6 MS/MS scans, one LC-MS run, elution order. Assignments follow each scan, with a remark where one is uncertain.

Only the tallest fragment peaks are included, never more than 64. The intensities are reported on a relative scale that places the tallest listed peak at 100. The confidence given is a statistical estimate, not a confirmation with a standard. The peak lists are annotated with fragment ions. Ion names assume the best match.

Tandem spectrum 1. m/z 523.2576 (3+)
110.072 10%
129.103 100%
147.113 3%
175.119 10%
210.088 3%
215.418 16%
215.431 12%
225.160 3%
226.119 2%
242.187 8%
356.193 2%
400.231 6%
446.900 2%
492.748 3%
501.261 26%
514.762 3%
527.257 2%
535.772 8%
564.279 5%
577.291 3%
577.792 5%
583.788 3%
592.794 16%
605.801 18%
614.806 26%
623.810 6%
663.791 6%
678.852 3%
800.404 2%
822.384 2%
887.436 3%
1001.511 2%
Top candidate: unidentified
Observed mass: 1566.751 Da

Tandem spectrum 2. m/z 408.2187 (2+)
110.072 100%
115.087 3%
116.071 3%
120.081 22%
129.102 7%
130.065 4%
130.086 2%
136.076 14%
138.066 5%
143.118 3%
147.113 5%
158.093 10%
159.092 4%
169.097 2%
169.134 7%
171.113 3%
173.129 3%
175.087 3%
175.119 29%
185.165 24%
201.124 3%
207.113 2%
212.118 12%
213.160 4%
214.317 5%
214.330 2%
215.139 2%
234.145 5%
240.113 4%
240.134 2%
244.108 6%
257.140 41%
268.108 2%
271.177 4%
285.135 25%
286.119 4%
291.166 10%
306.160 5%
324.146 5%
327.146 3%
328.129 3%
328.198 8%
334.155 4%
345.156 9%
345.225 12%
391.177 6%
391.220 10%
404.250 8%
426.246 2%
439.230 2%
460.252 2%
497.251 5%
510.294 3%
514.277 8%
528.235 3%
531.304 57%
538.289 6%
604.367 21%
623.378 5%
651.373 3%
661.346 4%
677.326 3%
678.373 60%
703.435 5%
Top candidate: unidentified
Observed mass: 814.423 Da

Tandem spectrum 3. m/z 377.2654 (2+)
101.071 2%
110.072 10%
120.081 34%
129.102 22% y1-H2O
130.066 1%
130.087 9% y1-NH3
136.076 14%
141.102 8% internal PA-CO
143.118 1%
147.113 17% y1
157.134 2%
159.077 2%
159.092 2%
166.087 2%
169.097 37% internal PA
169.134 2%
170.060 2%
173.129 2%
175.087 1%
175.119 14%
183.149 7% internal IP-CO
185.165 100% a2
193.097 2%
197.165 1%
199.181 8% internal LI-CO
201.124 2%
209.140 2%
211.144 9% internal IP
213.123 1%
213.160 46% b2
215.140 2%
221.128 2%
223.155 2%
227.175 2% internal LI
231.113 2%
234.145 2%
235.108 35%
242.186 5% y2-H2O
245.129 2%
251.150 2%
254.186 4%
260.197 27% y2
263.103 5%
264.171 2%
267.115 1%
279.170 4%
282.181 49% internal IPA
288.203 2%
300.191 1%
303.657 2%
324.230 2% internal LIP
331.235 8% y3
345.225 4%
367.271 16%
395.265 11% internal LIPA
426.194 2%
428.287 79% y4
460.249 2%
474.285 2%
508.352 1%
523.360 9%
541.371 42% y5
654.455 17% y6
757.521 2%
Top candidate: VLIPALK
Assignment confidence: 0.75
Other contenders: VLLPAIK, probability 0.20
Leucine and isoleucine cannot be told apart here.
Observed mass: 752.516 Da

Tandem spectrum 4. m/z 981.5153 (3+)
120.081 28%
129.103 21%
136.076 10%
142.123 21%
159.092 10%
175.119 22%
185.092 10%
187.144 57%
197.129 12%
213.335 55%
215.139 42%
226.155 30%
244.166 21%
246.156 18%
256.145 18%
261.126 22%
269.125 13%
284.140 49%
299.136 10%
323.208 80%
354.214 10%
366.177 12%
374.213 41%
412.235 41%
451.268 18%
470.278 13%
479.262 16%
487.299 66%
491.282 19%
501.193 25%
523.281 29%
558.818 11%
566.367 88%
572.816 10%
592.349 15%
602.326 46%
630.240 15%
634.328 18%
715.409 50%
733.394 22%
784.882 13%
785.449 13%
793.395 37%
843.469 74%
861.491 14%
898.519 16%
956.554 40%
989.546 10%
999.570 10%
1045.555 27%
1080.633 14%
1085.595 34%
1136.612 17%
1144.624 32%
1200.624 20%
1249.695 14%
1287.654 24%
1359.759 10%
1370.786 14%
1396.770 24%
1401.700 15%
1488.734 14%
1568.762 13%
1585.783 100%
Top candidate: no peptide assigned
Observed mass: 2941.524 Da

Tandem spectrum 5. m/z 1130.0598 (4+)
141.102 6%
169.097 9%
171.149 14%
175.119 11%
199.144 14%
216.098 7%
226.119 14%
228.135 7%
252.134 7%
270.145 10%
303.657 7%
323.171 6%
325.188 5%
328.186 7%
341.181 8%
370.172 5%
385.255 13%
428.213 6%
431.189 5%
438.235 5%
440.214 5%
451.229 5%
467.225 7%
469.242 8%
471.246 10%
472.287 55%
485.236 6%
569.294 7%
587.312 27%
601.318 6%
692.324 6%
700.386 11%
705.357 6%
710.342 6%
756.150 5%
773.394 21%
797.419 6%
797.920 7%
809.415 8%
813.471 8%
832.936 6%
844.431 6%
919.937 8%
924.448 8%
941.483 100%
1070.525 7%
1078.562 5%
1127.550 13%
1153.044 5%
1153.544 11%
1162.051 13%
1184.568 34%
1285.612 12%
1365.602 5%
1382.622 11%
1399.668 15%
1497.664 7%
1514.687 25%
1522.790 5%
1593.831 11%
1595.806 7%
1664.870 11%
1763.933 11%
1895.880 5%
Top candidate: not identified
Observed mass: 4516.210 Da

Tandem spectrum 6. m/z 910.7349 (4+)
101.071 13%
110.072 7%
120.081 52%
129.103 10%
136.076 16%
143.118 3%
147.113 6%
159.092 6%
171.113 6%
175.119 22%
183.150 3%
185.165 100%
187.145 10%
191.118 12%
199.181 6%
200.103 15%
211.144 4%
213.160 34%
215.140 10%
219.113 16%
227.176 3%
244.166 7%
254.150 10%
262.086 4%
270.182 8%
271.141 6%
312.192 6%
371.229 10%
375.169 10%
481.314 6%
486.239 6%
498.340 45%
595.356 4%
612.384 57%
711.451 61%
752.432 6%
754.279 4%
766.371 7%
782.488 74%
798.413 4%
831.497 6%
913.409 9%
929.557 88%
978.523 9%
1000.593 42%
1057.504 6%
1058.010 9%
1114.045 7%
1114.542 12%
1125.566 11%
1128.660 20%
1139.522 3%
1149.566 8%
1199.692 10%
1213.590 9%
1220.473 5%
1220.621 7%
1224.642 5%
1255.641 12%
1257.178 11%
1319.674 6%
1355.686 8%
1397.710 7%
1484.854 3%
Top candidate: unknown
Observed mass: 3638.910 Da

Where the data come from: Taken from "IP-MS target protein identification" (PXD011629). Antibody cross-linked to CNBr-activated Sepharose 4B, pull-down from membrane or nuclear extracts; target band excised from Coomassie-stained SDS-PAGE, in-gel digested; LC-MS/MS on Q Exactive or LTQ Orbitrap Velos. Sample details: material: SDS-PAGE gel band of immunoprecipitate; treatment: immunoprecipitation with monoclonal antibody; extract: antibody pull-down, in-gel digest. Protease used: trypsin. Ion dissociation was performed by HCD.